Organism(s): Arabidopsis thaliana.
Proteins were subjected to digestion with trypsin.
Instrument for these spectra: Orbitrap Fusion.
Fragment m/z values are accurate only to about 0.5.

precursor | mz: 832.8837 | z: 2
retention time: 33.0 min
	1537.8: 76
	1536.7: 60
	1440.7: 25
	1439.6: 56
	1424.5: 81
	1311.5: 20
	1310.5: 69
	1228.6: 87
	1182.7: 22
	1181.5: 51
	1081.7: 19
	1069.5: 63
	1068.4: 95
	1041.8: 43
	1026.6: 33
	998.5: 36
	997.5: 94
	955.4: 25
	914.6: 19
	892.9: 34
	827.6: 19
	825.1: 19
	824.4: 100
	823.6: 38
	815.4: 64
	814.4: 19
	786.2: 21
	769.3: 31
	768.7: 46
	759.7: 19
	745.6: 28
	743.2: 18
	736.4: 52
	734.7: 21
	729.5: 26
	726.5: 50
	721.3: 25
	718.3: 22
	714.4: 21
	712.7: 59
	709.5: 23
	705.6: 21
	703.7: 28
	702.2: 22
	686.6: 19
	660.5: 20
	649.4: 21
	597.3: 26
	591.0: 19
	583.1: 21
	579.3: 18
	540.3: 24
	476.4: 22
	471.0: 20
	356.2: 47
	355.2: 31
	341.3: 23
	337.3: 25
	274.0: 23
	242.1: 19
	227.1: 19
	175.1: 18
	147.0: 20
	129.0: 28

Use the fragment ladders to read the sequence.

Neutral mass 1663.753 Da (precursor m/z 832.8837, 2+).

From the C-terminus, the y series, with water plus one proton (19.018) as its origin:
y1 175.1: +156.1 = R
y? 721.3: +546.2 = a stretch of undetermined residues
y? 997.5: +276.2 = tentatively E + F, or E + M(+15.99), or L/I + Y, order unknown
y? 1068.4: +70.9 = A
y? 1181.5: +113.1 = L/I
y? 1310.5: +129.0 = E
y? 1439.6: +129.1 = E
y? 1536.7: +97.1 = P
Last y ion to MH+: 128.1 = K/Q

b ions read from the N-terminal end; the starting point is a proton (1.007):
b? 355.2: +354.2 = a stretch of undetermined residues
b? 597.3: +242.1 = tentatively E + L/I, or K/Q + N, order unknown
b? 815.4: +218.1 = tentatively A + F, or A + M(+15.99), or M + S, order unknown

Across the two ladders, b 815.4 to the complement of y 997.5: 147.1 = F
Across the two ladders, b 815.4 to the complement of y 721.3: 129.1 = E

These steps get as far as (K/Q)PEELAFE[546.2 Da]R, leaving the gaps open. I and L are not distinguished.

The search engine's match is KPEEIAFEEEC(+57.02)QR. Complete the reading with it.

546.2 = EEC(+57.02)Q (calculated 546.174)
Total: 1663.751 Da calculated, 1663.753 Da from the precursor.

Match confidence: confident, 99%
Peak assignments: y1 175.1, y5 721.3, y7 997.5, y8 1068.4, y9 1181.5, y10 1310.5, y11 1439.6, y12 1536.7, y12 2+ 768.7, b3 355.2, b5 597.3, b7 815.4, b3-H2O 337.3, b5-H2O 579.3, precursor-H2O 2+ 823.6, y7 M+1 998.5, y8 M+1 1069.5, y9 M+1 1182.7, y10 M+1 1311.5, y11 M+1 1440.7